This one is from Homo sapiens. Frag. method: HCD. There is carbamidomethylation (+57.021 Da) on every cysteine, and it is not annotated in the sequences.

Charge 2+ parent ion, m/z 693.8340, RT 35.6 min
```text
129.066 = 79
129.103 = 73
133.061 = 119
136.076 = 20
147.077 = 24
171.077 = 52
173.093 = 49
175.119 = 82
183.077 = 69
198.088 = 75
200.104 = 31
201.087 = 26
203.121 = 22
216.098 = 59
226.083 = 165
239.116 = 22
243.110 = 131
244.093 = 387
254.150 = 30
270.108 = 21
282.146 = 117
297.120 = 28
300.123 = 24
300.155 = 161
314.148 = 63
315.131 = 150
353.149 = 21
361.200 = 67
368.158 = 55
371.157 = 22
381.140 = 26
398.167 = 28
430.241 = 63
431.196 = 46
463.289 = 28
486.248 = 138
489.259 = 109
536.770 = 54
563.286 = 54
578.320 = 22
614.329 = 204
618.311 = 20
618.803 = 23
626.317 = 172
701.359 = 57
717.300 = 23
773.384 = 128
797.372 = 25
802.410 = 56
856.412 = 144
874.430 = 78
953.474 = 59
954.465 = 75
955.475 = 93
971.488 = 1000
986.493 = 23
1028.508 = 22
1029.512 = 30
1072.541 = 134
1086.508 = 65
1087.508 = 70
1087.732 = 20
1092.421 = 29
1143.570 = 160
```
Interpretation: N[Deamidated]QATPTFHQWR
Certainty: 0.70
Close rivals: NQ[Deamidated]ATPTFHQWR (prob. 0.25)
Localization is not certain.
Protein: Ena/VASP-like protein (EVL, Q9UI08)
Protein's organism: Homo sapiens
Labelled peaks for the first candidate:
m/z 173.093: AT internal
m/z 175.119: y(1)
m/z 200.104: QA internal
m/z 216.098: a(2)
m/z 226.083: b(2)-H2O
m/z 244.093: b(2)
m/z 282.146: TPT-H2O internal
m/z 297.120: b(3)-H2O
m/z 300.155: TPT internal
m/z 315.131: b(3)
m/z 361.200: y(2)
m/z 398.167: b(4)-H2O
m/z 486.248: y(7)++
m/z 489.259: y(3)
m/z 536.770: y(8)++
m/z 563.286: y(9)-H2O++
m/z 626.317: y(4)
m/z 773.384: y(5)
m/z 797.372: PTFHQW internal
m/z 874.430: y(6)
m/z 953.474: y(7)-H2O
m/z 954.465: y(7)-NH3
m/z 971.488: y(7)
m/z 1072.541: y(8)
m/z 1143.570: y(9)